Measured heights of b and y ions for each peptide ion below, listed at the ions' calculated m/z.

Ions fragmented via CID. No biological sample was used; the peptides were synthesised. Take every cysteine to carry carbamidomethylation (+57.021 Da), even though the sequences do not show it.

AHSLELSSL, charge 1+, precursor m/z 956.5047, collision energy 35
#1 296.14|22 "b3"
#2 409.22|60 "b4"
#3 419.25|13 "y4"
#4 538.26|430 "b5"
#5 548.29|25 "y5"
#6 651.35|1000 "b6"
#7 661.38|38 "y6"
#8 738.38|764 "b7"
#9 748.41|81 "y7"
#10 825.41|680 "b8"
#11 885.47|24 "y8"

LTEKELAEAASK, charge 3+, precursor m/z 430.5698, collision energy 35
#1 147.11|26 "y1"
#2 153.09|8 "y3^2"
#3 188.61|37 "y4^2"
#4 215.14|359 "b2"
#5 234.14|86 "y2"
#6 236.64|5 "b4^2"
#7 253.13|35 "y5^2"
#8 288.65|116 "y6^2"
#9 301.16|18 "b5^2"
#10 305.18|186 "y3"
#11 344.18|304 "b3"
#12 345.20|69 "y7^2"
#13 357.71|96 "b6^2"
#14 376.22|470 "y4"
#15 393.22|372 "b7^2"
#16 457.75|271 "b8^2"
#17 472.28|46 "b4"
#18 473.76|210 "y9^2"
#19 493.26|99 "b9^2"
#20 505.26|667 "y5"
#21 538.29|30 "y10^2"
#22 572.30|50 "b11^2"
#23 576.30|306 "y6"
#24 588.81|1000 "y11^2"
#25 601.32|100 "b5"
#26 689.38|49 "y7"
#27 714.40|148 "b6"
#28 785.44|123 "b7"
#29 818.43|65 "y8"
#30 914.48|23 "b8"
#31 946.52|5 "y9"
#32 985.52|4 "b9"
#33 1056.56|1 "b10"

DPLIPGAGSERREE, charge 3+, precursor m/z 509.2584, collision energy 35
#1 148.06|11 "y1"
#2 213.09|17 "b2"
#3 217.11|5 "y3^2"
#4 277.10|6 "y2"
#5 295.16|6 "y4^2"
#6 326.17|209 "b3"
#7 403.19|5 "y6^2"
#8 431.70|8 "y7^2"
#9 433.20|6 "y3"
#10 439.26|208 "b4"
#11 467.22|16 "y8^2"
#12 495.73|32 "y9^2"
#13 536.31|8 "b5"
#14 544.26|1000 "y10^2"
#15 547.29|7 "b11^2"
#16 589.31|9 "y4"
#17 593.33|6 "b6"
#18 600.80|165 "y11^2"
#19 625.34|37 "b12^2"
#20 657.34|189 "y12^2"
#21 664.37|5 "b7"
#22 689.86|237 "b13^2"
#23 718.35|2 "y5"
#24 721.39|2 "b8"
#25 805.38|2 "y6"
#26 808.42|2 "b9"
#27 862.40|1 "y7"
#28 933.44|1 "y8"
#29 937.46|1 "b10"
#30 990.46|1 "y9"

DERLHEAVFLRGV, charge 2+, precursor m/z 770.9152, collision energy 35
#1 245.08|2 "b2"
#2 331.21|8 "y3"
#3 381.24|3 "y7^2"
#4 390.69|2 "b6^2"
#5 401.18|23 "b3"
#6 426.20|14 "b7^2"
#7 444.29|9 "y4"
#8 475.74|22 "b8^2"
#9 514.26|16 "b4"
#10 514.29|16 "y9^2"
#11 549.27|26 "b9^2"
#12 570.83|10 "y10^2"
#13 591.36|29 "y5"
#14 605.81|13 "b10^2"
#15 648.88|212 "y11^2"
#16 651.32|26 "b5"
#17 683.86|112 "b11^2"
#18 690.43|23 "y6"
#19 713.40|1000 "y12^2"
#20 761.47|157 "y7"
#21 780.36|27 "b6"
#22 851.40|12 "b7"
#23 890.51|34 "y8"
#24 950.47|35 "b8"
#25 1027.57|40 "y9"
#26 1097.54|15 "b9"
#27 1140.65|65 "y10"
#28 1210.62|12 "b10"
#29 1296.75|1 "y11"

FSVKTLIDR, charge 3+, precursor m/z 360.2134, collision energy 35
#1 145.58|1 "y2^2"
#2 175.12|56 "y1"
#3 202.12|74 "y3^2"
#4 231.64|7 "b4^2"
#5 235.11|220 "b2"
#6 258.66|35 "y4^2"
#7 282.16|16 "b5^2"
#8 290.15|270 "y2"
#9 309.18|25 "y5^2"
#10 334.18|12 "b3"
#11 338.71|57 "b6^2"
#12 373.23|95 "y6^2"
#13 395.25|21 "b7^2"
#14 403.23|400 "y3"
#15 422.77|652 "y7^2"
#16 452.76|9 "b8^2"
#17 462.27|88 "b4"
#18 466.28|1000 "y8^2"
#19 516.31|63 "y4"
#20 563.32|36 "b5"
#21 617.36|108 "y5"
#22 676.40|85 "b6"
#23 745.46|9 "y6"
#24 789.49|1 "b7"
#25 904.51|1 "b8"

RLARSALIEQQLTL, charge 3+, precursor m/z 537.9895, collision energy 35
#1 171.12|1 "b3^2"
#2 233.15|113 "y2"
#3 249.17|2 "b4^2"
#4 270.19|1 "b2"
#5 292.68|1 "b5^2"
#6 328.20|27 "b6^2"
#7 341.23|1 "b3"
#8 346.23|12 "y3"
#9 384.75|9 "b7^2"
#10 441.29|30 "b8^2"
#11 474.29|13 "y4"
#12 497.33|2 "b4"
#13 505.81|23 "b9^2"
#14 569.84|36 "b10^2"
#15 584.36|2 "b5"
#16 602.35|5 "y5"
#17 633.87|226 "b11^2"
#18 636.37|1 "y11^2"
#19 655.40|1 "b6"
#20 690.41|1000 "b12^2"
#21 740.93|684 "b13^2"
#22 768.48|3 "b7"
#23 844.48|2 "y7"
#24 957.56|1 "y8"
#25 1010.61|1 "b9"

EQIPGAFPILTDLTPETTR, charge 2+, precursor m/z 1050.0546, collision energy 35
#1 371.19|9 "b3"
#2 377.21|6 "y3"
#3 468.25|3 "b4"
#4 506.26|40 "y4"
#5 517.26|2 "y9^2"
#6 596.30|23 "b6"
#7 603.31|200 "y5"
#8 630.35|13 "y11^2"
#9 704.36|66 "y6"
#10 743.37|100 "b7"
#11 752.41|11 "y13^2"
#12 816.44|13 "y15^2"
#13 817.44|44 "y7"
#14 840.43|5 "b8"
#15 864.96|1000 "y16^2"
#16 932.47|51 "y8"
#17 953.51|25 "b9"
#18 985.53|15 "y18^2"
#19 1033.52|95 "y9"
#20 1066.59|17 "b10"
#21 1146.60|61 "y10"
#22 1167.64|15 "b11"
#23 1259.68|12 "y11"
#24 1282.67|25 "b12"
#25 1356.74|307 "y12"
#26 1395.75|49 "b13"
#27 1496.80|57 "b14"
#28 1503.81|77 "y13"
#29 1574.84|8 "y14"
#30 1593.85|2 "b15"
#31 1631.86|14 "y15"
#32 1722.89|3 "b16"
#33 1728.92|79 "y16"
#34 1823.94|2 "b17"
#35 1842.00|3 "y17"
#36 1924.99|1 "b18"

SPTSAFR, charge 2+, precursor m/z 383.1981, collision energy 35
#1 175.12|51 "y1"
#2 185.09|724 "b2"
#3 240.63|42 "y4^2"
#4 286.14|82 "b3"
#5 291.16|352 "y5^2"
#6 322.19|161 "y2"
#7 339.68|873 "y6^2"
#8 373.17|164 "b4"
#9 393.22|361 "y3"
#10 444.21|49 "b5"
#11 480.26|647 "y4"
#12 581.30|1000 "y5"
#13 591.28|51 "b6"
#14 678.36|96 "y6"

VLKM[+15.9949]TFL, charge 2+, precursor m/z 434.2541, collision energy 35
#1 132.10|53 "y1"
#2 213.16|237 "b2"
#3 244.65|1 "b4^2"
#4 279.17|79 "y2"
#5 295.17|4 "b5^2"
#6 328.18|9 "y5^2"
#7 341.25|9 "b3"
#8 368.71|262 "b6^2"
#9 380.22|11 "y3"
#10 384.72|60 "y6^2"
#11 488.29|18 "b4"
#12 527.25|21 "y4"
#13 589.34|93 "b5"
#14 655.35|1000 "y5"
#15 736.41|333 "b6"
#16 768.43|120 "y6"